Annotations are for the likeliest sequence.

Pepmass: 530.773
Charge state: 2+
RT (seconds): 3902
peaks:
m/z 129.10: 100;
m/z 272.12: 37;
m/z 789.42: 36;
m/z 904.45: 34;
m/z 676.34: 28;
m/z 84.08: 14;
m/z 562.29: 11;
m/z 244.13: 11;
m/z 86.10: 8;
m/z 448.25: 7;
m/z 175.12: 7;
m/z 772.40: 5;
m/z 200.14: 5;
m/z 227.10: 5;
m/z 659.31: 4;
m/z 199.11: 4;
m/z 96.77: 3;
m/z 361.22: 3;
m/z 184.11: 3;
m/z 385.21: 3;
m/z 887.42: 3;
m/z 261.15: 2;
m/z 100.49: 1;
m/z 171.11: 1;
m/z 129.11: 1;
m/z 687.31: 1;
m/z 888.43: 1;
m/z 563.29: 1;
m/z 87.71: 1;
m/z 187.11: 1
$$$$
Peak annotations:
175.12,y(1)+ +R
361.22,y(3)+ +SV
448.25,y(4)+ +S
562.29,y(5)+ +N
676.34,y(6)+ +N
789.42,y(7)+ +L
904.45,y(8)+ +D
272.12,b(2)+ +(+57.02)-VD
385.21,b(3)+ +L
659.31,y(6)-NH3+
772.40,y(7)-NH3+
887.42,y(8)-NH3+
129.10,a(1)+
244.13,a(2)+
187.11,int SV
86.10,imm L/I
129.11,imm R
Assignment: (+57.02)-VDLNNSSVR
Match confidence: 85%
Next best: something unlisted (15%)
PTMs: carbamidomethylation on the N-terminus
Molecular formula: C42H73N15O17
Intensity explained: 87%
Backbone bonds with an ion: 7 of 8
Precursor neutral mass: 1059.531 Da

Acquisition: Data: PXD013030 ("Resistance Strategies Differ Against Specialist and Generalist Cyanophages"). Recorded for this sample: organism: Synechococcus; treatment: cyanophage infection. Peptides were generated by digestion with trypsin. These are HCD spectra acquired on Q Exactive.